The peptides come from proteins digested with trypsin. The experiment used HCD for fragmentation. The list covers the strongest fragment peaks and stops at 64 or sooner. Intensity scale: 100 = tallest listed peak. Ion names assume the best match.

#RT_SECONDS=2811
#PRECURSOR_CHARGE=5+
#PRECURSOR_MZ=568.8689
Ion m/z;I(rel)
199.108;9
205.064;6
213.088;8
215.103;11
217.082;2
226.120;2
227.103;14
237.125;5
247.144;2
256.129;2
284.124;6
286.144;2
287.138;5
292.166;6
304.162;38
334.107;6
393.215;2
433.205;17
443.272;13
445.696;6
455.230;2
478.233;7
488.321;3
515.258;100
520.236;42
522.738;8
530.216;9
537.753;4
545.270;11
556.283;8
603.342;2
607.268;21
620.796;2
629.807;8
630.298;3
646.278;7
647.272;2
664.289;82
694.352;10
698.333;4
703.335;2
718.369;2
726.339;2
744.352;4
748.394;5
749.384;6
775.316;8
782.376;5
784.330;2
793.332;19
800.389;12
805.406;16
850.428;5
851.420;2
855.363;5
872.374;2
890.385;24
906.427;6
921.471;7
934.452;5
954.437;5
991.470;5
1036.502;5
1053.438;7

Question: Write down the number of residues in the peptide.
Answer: 24 residues in total.

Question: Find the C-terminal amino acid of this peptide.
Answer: Residue: arginine (R).

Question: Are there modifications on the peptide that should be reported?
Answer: No, none.

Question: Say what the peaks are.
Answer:
ion	m/z
y2+	304.16
y3+	433.21
y4+	520.24
y5+	607.27
y6+	664.29
y7+	793.33
y8+	890.39
y8++	445.70
y9+	1053.44
b5+	515.26
b9++	522.74
b11++	629.81
b12++	698.33
b18+++	726.34
y2-NH3+	287.14
y6-H2O+	646.28
y7-H2O+	775.32
y8-H2O+	872.37
b3-H2O+	226.12
b11-H2O++	620.80
internal PE-CO	199.11
internal SE	217.08
internal PE	227.10
internal PEG	284.12
internal YK	292.17
internal TYK	393.22
internal YKY	455.23

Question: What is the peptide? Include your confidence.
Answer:
1. SVGRDEREDITHTYKYPEGSSEER (prob. 0.99)

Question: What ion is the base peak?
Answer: The identity of the m/z 515.258 peak is b5+: the first 5 residues (SVGRD), charge 1+.

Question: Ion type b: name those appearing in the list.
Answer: b5, b9, b11, b12 and b18.

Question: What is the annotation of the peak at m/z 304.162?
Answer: The peak at m/z 304.162 belongs to y2+, i.e. the last 2 residues (ER), charge 1+.